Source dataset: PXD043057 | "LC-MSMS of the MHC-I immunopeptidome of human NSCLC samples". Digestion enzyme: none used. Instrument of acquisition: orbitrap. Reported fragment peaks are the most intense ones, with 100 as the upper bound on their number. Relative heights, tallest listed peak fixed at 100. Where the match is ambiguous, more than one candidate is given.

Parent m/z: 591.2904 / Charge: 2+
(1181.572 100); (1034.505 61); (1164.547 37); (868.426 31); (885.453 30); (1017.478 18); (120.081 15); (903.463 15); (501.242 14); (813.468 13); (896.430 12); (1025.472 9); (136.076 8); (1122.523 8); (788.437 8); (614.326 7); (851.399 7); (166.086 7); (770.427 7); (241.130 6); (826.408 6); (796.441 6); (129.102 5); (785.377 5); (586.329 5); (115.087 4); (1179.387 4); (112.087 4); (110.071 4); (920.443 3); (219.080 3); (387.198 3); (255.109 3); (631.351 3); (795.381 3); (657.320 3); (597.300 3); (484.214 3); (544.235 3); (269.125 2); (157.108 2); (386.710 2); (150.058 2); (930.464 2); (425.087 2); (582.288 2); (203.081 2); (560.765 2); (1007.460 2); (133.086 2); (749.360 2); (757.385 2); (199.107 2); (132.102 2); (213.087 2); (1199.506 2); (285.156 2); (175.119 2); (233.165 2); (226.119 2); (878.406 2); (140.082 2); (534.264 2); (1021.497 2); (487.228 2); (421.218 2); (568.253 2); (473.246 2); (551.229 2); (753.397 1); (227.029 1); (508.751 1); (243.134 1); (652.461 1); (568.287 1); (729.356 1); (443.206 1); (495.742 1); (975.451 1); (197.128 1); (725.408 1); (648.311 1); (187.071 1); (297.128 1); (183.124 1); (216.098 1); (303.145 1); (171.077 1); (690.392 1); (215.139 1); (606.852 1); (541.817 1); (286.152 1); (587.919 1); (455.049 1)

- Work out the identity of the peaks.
  112.09 is R-NH3 immonium, 120.08 is F immonium, 166.09 is y1, 269.13 is b2-NH3, 286.15 is b2, 297.13 is y2, 387.20 is b3, 473.25 is a4, 484.21 is b4-NH3, 501.24 is b4, 508.75 is b8²⁺, 551.23 is y4-NH3, 568.25 is y4, 582.29 is precursor-H2O²⁺, 586.33 is a5, 597.30 is b5-NH3, 614.33 is b5, 753.40 is b6-NH3, 770.43 is b6, 795.38 is y6, 868.43 is b7-NH3, 885.45 is b7, 896.43 is y7, 1007.46 is y8-H2O, 1025.47 is y8, 1181.57 is precursor

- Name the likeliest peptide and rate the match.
  RETNIRDMF
Confidence in the match: 99%

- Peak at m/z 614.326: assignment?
  The peak at m/z 614.326 comes from b5, that is, the first 5 residues (RETNI), charge 1+.

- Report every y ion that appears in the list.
  y1, y2, y4, y6, y7 and y8.

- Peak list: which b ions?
  b2, b3, b4, b5, b6, b7 and b8.

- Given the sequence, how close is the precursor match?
  By calculation the m/z is 591.2902, which means an error of +0.3 ppm.